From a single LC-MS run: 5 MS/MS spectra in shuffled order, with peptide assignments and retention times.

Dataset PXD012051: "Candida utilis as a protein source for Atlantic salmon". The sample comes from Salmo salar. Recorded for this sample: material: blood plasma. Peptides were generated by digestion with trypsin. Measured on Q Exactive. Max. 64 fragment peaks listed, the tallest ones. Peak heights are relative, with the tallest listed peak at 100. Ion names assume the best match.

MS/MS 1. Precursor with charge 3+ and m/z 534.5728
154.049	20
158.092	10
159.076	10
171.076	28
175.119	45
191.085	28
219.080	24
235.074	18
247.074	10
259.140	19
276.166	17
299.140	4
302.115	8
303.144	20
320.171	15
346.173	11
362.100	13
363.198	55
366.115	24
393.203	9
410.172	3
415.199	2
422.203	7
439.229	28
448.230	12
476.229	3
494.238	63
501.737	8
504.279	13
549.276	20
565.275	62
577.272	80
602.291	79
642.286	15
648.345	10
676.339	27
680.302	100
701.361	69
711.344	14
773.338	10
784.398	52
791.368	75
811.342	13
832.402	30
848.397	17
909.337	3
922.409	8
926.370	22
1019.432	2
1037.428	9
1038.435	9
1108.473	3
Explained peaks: y1 +R = 175.119, y2 +T = 276.166, y3 +S = 363.198, y4 +M = 494.238, y5 +A = 565.275, y6 +D = 680.302, y7 +M = 811.342, y8 +N(deam) = 926.370, b2 +YR = 320.171, b3 +Q = 448.230, b4 +E = 577.272, b5 +V = 676.339, b6 +N(deam) = 791.368, b7 +M = 922.409, b8 +D = 1037.428, b9 +A = 1108.473, y1-NH3 = 158.092, y2-NH3 = 259.140, y3-NH3 = 346.173, y4-H2O = 476.229, y8-NH3 = 909.337, b2-NH3 = 303.144, b8-H2O = 1019.432, a4 = 549.276, a5 = 648.345, int(MS-CO) = 191.085, int(MS) = 219.080, int(N(deam)M) = 247.074, int(N(deam)MD) = 362.100, b8 13C = 1038.435
Putative peptide: YRQEVN(deam)MDAMSTR 99%
Retention time: 44.9 min

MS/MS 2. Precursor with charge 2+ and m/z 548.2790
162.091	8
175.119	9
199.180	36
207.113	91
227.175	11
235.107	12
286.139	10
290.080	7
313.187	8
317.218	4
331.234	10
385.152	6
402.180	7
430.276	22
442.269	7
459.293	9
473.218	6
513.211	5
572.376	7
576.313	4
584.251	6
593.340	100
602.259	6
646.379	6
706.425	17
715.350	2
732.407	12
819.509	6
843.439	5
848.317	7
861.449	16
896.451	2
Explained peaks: y3 +AIK = 331.234, y4 +Q = 459.293, y5 +I = 572.376, y6 +C(cam) = 732.407, y7 +E = 861.449, b2 +SF = 235.107, y4-NH3 = 442.269, y7-H2O = 843.439, a2 = 207.113, int(IQA) = 313.187, int(C(cam)IQ) = 402.180, int(C(cam)IQA) = 473.218
Putative peptide: SFEC(cam)IQAIK 99%
Retention time: 58.3 min

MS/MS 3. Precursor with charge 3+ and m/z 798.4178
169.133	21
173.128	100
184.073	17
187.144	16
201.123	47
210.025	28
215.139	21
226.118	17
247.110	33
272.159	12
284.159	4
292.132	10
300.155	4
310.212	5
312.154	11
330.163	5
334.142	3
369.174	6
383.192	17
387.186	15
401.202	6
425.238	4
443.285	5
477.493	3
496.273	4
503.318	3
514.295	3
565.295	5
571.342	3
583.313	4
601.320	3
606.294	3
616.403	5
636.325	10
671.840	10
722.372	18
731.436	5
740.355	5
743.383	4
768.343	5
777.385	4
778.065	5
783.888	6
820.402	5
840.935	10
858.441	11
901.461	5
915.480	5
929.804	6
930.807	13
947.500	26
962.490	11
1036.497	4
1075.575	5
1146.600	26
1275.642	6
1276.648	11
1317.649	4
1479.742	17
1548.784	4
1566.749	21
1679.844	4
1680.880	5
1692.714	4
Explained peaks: y4 = 503.318, y5 +L = 616.403, y6 +D = 731.436, y8 +TD = 947.500, y9 +Q = 1075.575, y10 +A = 1146.600, y11 +E = 1275.642, y13 +GF = 1479.742, y13(2+) = 740.355, y14 +S = 1566.749, y14(2+) = 783.888, y15 +L = 1679.844, b2 +SI = 201.123, b3 +A = 272.159, b4 +D = 387.186, b6 +IT = 601.320, y10-NH3(2+) = 565.295, b4-H2O = 369.174, b6-H2O = 583.313, a2 = 173.128, int(IT-CO) = 187.144, int(IT) = 215.139, int(IAD) = 300.155, int(GFE) = 334.142, int(ADIT) = 401.202
Putative peptide: SIADITLLSGFEAQTDDLDKLK 99%
Retention time: 120.7 min

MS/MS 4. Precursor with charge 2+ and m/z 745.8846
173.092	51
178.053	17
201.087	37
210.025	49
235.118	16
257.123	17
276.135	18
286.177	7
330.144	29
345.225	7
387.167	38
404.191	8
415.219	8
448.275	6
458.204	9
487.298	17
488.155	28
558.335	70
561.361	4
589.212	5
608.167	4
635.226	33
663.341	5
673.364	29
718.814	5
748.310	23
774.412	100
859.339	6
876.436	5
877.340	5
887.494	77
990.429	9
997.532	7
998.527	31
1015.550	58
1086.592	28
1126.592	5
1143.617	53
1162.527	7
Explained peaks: y3 +AVR = 345.225, y5 +AA = 487.298, y6 +A = 558.335, y7 +D = 673.364, y8 +T = 774.412, y9 +L = 887.494, y10 +Q = 1015.550, y11 +A = 1086.592, y12 +G = 1143.617, b2 +EA = 201.087, y10-NH3 = 998.527, y12-NH3 = 1126.592, b3-H2O = 330.144, b4-H2O = 387.167, b5-H2O = 458.204, a2 = 173.092, int(GAQ) = 257.123, int(AFG) = 276.135, int(FGAQ) = 404.191
Putative peptide: EAFGAQLTDAAAAVR 99%
Retention time: 82.9 min

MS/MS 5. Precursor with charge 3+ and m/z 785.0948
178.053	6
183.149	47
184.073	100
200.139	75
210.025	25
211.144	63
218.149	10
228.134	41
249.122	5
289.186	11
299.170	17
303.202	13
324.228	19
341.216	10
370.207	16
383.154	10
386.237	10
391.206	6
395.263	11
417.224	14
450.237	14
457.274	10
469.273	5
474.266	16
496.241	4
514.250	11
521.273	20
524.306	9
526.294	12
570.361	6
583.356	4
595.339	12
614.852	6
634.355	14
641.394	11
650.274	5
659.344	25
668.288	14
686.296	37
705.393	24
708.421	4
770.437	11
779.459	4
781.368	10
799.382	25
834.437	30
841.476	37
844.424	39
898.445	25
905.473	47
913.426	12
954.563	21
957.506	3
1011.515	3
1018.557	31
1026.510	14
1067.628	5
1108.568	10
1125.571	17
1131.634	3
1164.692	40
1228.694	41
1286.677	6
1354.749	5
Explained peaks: y3 +GVK = 303.202, y4 +M(ox) = 450.237, y5 +A = 521.273, y6 +L = 634.355, y7 +A = 705.393, y8 +E = 834.437, y9 +A = 905.473, y10 +I = 1018.557, y11 +L = 1131.634, y12 +P = 1228.694, y12(2+) = 614.852, b2 +NL = 228.134, b9 = 913.426, b10 +L = 1026.510, b11 +V = 1125.571, y4-CH4SO = 386.237, y5-CH4SO = 457.274, y6-CH4SO = 570.361, y7-CH4SO = 641.394, y8-CH4SO = 770.437, y9-CH4SO = 841.476, y10-CH4SO = 954.563, y12-CH4SO = 1164.692, b8-NH3 = 781.368, a2 = 200.139, int(PLI) = 324.228, int(PLIA) = 395.263, int(PDSTL) = 514.250, int(PLIAE) = 524.306, int(PLIAEA) = 595.339
Putative peptide: NLPDSTLGDLVPLIAEALAM(ox)GVK 99%
Retention time: 161.0 min